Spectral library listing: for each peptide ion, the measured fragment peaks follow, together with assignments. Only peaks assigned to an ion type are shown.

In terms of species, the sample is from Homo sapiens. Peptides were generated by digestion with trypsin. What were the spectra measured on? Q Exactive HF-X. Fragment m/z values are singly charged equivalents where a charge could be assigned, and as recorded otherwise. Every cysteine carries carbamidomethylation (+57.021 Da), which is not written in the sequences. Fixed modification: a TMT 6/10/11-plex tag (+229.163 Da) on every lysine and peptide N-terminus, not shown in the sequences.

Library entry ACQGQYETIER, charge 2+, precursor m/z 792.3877
112.087 2 imm(R-17)
136.076 6 imm(Y)
158.092 2 y_1-17
175.119 24 y_1
230.170 16 tag ion
273.212 6 a_1
287.135 4 y_2-17
301.207 7 b_1
304.161 3 y_2
376.150 2 internal-YET-18
394.160 1 internal-YET
400.219 1 y_3-17
417.245 1 y_3
433.243 3 a_2
461.238 6 b_2
518.293 9 y_4
561.301 2 a_3
589.297 6 b_3
646.319 5 b_4
647.336 2 y_5
774.377 17 b_5
783.382 2 precursor-18^2
810.400 2 y_6
909.443 2 a_6
937.440 8 b_6
995.479 6 y_8
1038.486 2 a_7
1066.482 8 b_7
1106.513 2 y_9-17
1123.536 4 y_9
1149.517 3 b_8-18
1167.530 8 b_8
1280.615 2 b_9
1283.568 8 y_10
1583.769 100 precursor
Confidence: 99%

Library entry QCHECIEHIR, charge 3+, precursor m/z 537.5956
102.055 15 imm(E)
110.071 92 imm(H)
112.087 7 imm(R-17)
133.043 8 imm(C(cam))
158.092 15 y_1-17
175.119 77 y_1
230.170 67 tag ion
358.228 32 b_1
425.262 20 y_3
490.265 11 a_2
518.260 35 b_2
554.304 18 y_4
627.324 100 a_3
655.318 33 b_3
667.390 14 y_5
784.360 25 b_4
827.418 22 y_6
Confidence: 99%

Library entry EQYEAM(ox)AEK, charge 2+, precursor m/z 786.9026
230.170 100 tag ion
331.218 20 a_1
359.213 59 b_1
376.276 50 y_1
459.277 10 a_2
487.272 49 b_2
505.319 18 y_2
576.356 31 y_3
622.341 33 a_3
650.335 22 b_3
659.395 20 y_4-64
730.430 36 y_5-64
751.383 16 a_4
779.379 52 b_4
850.417 13 b_5
859.472 6 y_6-64
933.451 6 b_6-64
1004.489 13 b_7-64
1022.537 22 y_7-64
1133.528 14 b_8-64
1150.597 12 y_8-64
Confidence: 99%